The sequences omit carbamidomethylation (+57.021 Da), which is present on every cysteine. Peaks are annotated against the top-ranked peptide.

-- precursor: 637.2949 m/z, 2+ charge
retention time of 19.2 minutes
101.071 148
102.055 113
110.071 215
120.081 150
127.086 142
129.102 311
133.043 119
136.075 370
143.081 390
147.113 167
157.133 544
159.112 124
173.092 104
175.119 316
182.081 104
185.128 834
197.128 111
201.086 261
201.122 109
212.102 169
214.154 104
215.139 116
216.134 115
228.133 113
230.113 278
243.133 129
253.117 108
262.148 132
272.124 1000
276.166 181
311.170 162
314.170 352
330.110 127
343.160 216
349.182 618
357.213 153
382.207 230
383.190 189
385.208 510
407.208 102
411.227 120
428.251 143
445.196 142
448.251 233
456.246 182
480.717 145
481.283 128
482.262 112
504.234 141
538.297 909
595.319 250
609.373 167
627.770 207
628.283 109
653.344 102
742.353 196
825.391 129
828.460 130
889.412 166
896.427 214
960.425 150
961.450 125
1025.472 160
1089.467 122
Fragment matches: internal-AEA (272.124) | b2+ (185.128) | y3+ (349.182) | a2+ (157.133) | b4+ (385.208) | b3+ (314.170) | y1+ (175.119) | y5+ (595.319) | y4+ (448.251) | y8-CH4SO+ (896.427) | y6+ (742.353) | y9-CH4SO+ (1025.472) | a4+ (357.213) | y8+ (960.425) | immonium F (120.081) | y8++ (480.717) | y7++ (445.196) | y2+ (262.148) | y7-CH4SO+ (825.391) | y9+ (1089.467) | immonium E (102.055)
Proposed peptide: IAEAM(ox)M(ox)FVSSR
Reliability: 90%
Modifications: oxidation on M5 and oxidation on M6
Share of listed intensity explained: 45%
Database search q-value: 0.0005
Order not fixed by the main ion series: I1-A2

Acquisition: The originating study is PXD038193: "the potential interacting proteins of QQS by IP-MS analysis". Species: Arabidopsis thaliana. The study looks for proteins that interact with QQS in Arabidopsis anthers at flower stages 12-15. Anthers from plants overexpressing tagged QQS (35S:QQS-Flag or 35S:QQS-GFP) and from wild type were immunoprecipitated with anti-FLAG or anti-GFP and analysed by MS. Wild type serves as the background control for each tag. Sample conditions: material: anthers; time: flower stage 12-15; genotype: wild type; extract: anti-FLAG immunoprecipitation. Proteolytic enzyme: trypsin. Instrument used: LTQ. Fragmentation used: HCD.